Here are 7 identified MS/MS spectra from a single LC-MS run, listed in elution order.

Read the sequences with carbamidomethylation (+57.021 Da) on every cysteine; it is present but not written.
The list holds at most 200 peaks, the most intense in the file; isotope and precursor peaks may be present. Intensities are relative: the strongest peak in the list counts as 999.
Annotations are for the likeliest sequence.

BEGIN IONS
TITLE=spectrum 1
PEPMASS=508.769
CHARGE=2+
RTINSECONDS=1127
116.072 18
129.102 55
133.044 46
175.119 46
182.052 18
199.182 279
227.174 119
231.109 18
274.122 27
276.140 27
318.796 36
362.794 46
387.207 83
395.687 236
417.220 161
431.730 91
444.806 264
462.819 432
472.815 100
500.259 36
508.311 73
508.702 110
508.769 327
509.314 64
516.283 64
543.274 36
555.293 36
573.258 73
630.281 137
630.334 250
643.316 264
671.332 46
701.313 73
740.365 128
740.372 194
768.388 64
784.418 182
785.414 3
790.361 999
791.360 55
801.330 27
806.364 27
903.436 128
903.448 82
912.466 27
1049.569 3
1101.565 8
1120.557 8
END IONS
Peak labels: 175.119 is y(1)+, 417.220 is y(3)+, 516.283 is y(4)+, 630.334 is y(5)+, 790.361 is y(6)+, 395.687 is y(6)++, 903.448 is y(7)+, 227.174 is b(2)+, 387.207 is b(3)+, 199.182 is a(2)+, 500.259 is precursor-NH3++, 508.769 is precursor++, 274.122 is internal LC, 133.044 is imm(C(cam)), 791.360 is y(6)+ M+1
Proposed peptide: LLCNVNQR - 99%
Formula: C41H73N15O13S
Order not shown by the fragments: N6-Q7

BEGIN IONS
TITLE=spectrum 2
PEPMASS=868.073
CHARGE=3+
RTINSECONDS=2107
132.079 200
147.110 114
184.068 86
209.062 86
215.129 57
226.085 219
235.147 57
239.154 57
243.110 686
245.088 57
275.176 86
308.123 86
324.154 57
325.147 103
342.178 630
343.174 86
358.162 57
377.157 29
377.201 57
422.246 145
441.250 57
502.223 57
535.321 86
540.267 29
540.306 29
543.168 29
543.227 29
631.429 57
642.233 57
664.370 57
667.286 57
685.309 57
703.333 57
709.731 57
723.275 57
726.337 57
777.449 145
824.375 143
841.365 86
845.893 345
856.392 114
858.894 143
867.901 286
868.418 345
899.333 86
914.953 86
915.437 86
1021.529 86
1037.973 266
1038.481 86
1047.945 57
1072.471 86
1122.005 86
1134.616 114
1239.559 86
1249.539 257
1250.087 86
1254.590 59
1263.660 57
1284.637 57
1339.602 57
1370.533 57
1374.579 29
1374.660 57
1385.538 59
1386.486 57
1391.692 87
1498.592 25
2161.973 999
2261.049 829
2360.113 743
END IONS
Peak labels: 147.110 is y(1)+, 275.176 is y(2)+, 422.246 is y(3)+, 535.321 is y(4)+, 664.370 is y(5)+, 777.449 is y(6)+, 1021.529 is y(8)+, 1134.616 is y(9)+, 1263.660 is y(10)+, 1391.692 is y(11)+, 914.953 is y(15)++, 1037.973 is y(17)++, 2161.973 is y(18)+, 2261.049 is y(19)+, 2360.113 is y(20)+, 243.110 is b(2)+, 342.178 is b(3)+, 441.250 is b(4)+, 1339.602 is b(12)+, 1374.660 is y(11)-NH3+, 1072.471 is y(18)-H2O++, 1122.005 is y(19)-H2O++, 226.085 is b(2)-NH3+, 325.147 is b(3)-NH3+, 358.162 is internal LED, 1038.481 is y(17)++ M+1
Proposed peptide: NQVVSMDGNHEQELEDLELFQK - 99%
Formula: C110H172N30O41S
Order not shown by the fragments: N1-Q2, M6-D7, G8-E11, E15-D16

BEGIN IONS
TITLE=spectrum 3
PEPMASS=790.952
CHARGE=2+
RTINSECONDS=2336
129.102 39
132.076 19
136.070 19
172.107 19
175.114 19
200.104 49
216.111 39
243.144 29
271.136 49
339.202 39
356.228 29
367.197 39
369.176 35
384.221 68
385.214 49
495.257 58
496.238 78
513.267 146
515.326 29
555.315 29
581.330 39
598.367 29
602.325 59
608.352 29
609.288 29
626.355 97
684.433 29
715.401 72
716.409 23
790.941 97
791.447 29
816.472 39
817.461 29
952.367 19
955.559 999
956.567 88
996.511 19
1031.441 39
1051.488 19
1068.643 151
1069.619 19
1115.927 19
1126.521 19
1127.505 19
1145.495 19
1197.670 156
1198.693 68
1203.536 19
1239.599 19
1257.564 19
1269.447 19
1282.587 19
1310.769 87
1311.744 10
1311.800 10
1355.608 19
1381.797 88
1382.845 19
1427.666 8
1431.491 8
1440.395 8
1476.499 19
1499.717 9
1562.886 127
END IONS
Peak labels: 684.433 is y(6)+, 955.559 is y(9)+, 1068.643 is y(10)+, 1197.670 is y(11)+, 1310.769 is y(12)+, 1381.797 is y(13)+, 200.104 is b(2)+, 271.136 is b(3)+, 384.221 is b(4)+, 513.267 is b(5)+, 626.355 is b(6)+, 367.197 is b(4)-NH3+, 495.257 is b(5)-H2O+, 496.238 is b(5)-NH3+, 608.352 is b(6)-H2O+, 172.107 is a(2)+, 243.144 is a(3)+, 356.228 is a(4)+, 369.176 is internal PSSP, 956.567 is y(9)+ M+1
Proposed peptide: QAAIEIPSSPLSLVR - 90%
Formula: C70H121N19O22
Order not shown by the fragments: Q1-A2, P7-S9, P10-R15

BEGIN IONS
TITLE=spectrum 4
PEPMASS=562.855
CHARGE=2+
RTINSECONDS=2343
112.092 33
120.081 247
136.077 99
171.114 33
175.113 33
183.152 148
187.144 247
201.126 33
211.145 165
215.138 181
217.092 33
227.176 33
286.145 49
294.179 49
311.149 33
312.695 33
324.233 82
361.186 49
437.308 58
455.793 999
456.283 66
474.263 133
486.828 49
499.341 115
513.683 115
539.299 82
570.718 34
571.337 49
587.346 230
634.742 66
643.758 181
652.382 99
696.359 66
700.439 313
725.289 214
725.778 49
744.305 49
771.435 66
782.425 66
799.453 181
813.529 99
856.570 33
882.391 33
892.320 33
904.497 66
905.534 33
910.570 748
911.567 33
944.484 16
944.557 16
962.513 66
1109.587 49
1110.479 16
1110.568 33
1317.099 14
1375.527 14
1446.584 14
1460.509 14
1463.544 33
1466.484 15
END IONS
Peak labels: 361.186 is y(3)+, 474.263 is y(4)+, 587.346 is y(5)+, 294.179 is y(5)++, 700.439 is y(6)+, 813.529 is y(7)+, 910.570 is y(8)+, 455.793 is y(8)++, 215.138 is b(2)+, 187.144 is a(2)+, 211.145 is internal IP, 227.176 is internal LI, 437.308 is internal IPLI, 911.567 is y(8)+ M+1
Proposed peptide: TIPLIIIADR - 99%
Formula: C52H93N13O14
Protein: 26S proteasome non-ATPase regulatory subunit 13 A like (CEY00_Acc20972, A0A2R6Q5Y7)
Order not shown by the fragments: T1-I2, A8-R10

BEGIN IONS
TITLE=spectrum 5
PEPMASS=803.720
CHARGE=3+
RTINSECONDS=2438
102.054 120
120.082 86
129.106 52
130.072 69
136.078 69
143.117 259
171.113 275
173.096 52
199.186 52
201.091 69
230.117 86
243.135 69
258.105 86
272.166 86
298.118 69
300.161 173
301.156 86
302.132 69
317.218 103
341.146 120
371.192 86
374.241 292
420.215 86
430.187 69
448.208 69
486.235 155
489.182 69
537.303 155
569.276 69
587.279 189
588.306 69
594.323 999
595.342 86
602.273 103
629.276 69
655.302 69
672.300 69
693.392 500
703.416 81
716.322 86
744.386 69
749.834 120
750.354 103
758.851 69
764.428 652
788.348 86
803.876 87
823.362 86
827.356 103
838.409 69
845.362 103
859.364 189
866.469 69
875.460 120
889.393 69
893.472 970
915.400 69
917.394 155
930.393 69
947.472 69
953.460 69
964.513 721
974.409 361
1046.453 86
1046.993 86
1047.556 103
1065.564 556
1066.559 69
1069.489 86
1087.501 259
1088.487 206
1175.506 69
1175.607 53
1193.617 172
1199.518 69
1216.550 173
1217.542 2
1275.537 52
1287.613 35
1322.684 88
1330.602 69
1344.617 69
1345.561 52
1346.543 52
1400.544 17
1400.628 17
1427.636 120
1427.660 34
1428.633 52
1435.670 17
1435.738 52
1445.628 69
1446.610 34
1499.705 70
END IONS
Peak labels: 317.218 is y(3)+, 374.241 is y(4)+, 537.303 is y(5)+, 594.323 is y(6)+, 693.392 is y(7)+, 764.428 is y(8)+, 893.472 is y(9)+, 964.513 is y(10)+, 1065.564 is y(11)+, 1193.617 is y(12)+, 1322.684 is y(13)+, 1435.738 is y(14)+, 171.113 is b(2)+, 300.161 is b(3)+, 486.235 is b(4)+, 587.279 is b(5)+, 716.322 is b(6)+, 845.362 is b(7)+, 974.409 is b(8)+, 1087.501 is b(9)+, 1216.550 is b(10)+, 1344.617 is b(11)+, 1445.628 is b(12)+, 875.460 is y(9)-H2O+, 947.472 is y(10)-NH3+, 1047.556 is y(11)-H2O+, 1175.607 is y(12)-H2O+, 588.306 is y(12)-H2O++, 838.409 is y(16)-H2O++, 953.460 is y(18)-H2O++, 1046.993 is y(19)-NH3++, 569.276 is b(5)-H2O+, 827.356 is b(7)-H2O+, 1069.489 is b(9)-H2O+, 1427.636 is b(12)-H2O+, 143.117 is a(2)+, 243.135 is internal EL, 302.132 is internal TAE, 371.192 is internal LEQ, 489.182 is internal TEEE, 102.054 is imm(E), 136.078 is imm(Y), 1066.559 is y(11)+ M+1, 1428.633 is b(12)-H2O+ M+1
Proposed peptide: AVEWTEEELEQTAEAVGYGAVK - 99%
Formula: C106H161N25O39
Order not shown by the fragments: A1-V2, A20-K22

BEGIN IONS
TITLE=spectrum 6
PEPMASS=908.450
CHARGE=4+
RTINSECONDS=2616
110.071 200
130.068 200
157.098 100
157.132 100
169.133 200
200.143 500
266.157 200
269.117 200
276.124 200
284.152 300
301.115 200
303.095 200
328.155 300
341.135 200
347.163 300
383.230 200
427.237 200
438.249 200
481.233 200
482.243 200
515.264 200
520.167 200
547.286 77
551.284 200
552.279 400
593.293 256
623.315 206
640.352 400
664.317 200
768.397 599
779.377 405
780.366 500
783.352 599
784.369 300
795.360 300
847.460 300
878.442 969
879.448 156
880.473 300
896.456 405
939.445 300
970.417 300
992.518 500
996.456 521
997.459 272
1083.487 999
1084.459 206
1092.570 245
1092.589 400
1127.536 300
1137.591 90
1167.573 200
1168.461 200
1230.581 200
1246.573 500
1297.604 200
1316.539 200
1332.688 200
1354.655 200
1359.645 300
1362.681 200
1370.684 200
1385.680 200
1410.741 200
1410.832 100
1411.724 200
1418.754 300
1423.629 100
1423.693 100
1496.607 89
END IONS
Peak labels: 783.352 is y(7)+, 939.445 is y(9)+, 996.456 is y(10)+, 1083.487 is y(11)+, 1246.573 is y(12)+, 1359.645 is y(13)+, 427.237 is b(4)+, 640.352 is b(7)+, 768.397 is b(8)+, 896.456 is b(9)+, 1092.589 is b(11)+, 1423.693 is y(28)-NH3++, 481.233 is b(5)-NH3+, 551.284 is b(6)-H2O+, 552.279 is b(6)-NH3+, 623.315 is b(7)-NH3+, 878.442 is b(9)-H2O+, 1332.688 is b(14)-NH3+, 200.143 is a(2)+, 157.098 is internal GV, 301.115 is internal DAGG, 383.230 is internal PVSV, 879.448 is b(9)-H2O+ M+1, 997.459 is y(10)+ M+1
Proposed peptide: NLQAAAAQQPVSVAIDAGGYAFQLYSGGVFSGQCGK - 90%
Formula: C160H244N44O51S
Protein: Cysteine protease (CEY00_Acc18935, A0A2R6QC08)
Order not shown by the fragments: N1-A4, P10-V11, S12-Q23, G28-V29, F30-K36

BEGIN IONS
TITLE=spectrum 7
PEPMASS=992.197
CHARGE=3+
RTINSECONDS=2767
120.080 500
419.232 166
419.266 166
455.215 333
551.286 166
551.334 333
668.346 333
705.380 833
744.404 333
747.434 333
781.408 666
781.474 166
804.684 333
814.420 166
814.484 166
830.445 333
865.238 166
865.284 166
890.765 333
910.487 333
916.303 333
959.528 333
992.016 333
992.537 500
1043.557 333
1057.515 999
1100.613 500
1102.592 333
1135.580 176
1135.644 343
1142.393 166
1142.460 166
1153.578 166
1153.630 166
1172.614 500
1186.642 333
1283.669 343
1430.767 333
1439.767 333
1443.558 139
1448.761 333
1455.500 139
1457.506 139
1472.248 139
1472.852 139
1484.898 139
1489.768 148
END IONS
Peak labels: 781.408 is y(6)+, 1057.515 is y(8)+, 1283.669 is y(10)+, 1439.767 is y(12)+, 1135.580 is y(20)++, 705.380 is b(6)+, 1043.557 is b(10)+, 1172.614 is b(11)+, 1448.761 is b(13)+, 1153.578 is y(9)-NH3+, 1430.767 is b(13)-H2O+, 120.080 is imm(F)
Proposed peptide: ELLFTTPGALEYLSGVILFEETLYQK - 90%
Formula: C141H216N28O42
Protein: Fructose-bisphosphate aldolase (CEY00_Acc08433, A0A2R6R7U0)
Order not shown by the fragments: E1-T6, P7-L10, Y12-L13, G15-V16, F19-E20, E21-K26

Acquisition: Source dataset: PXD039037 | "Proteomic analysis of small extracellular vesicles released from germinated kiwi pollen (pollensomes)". The sample is from Actinidia chinensis. Extracellular vesicles (pollensomes) were isolated from the medium of kiwi pollen germinated in vitro and profiled by proteomics. The aim was to characterise the vesicle proteome and its markers such as ALIX homolog. Enzyme: trypsin. Run on TripleTOF 6600.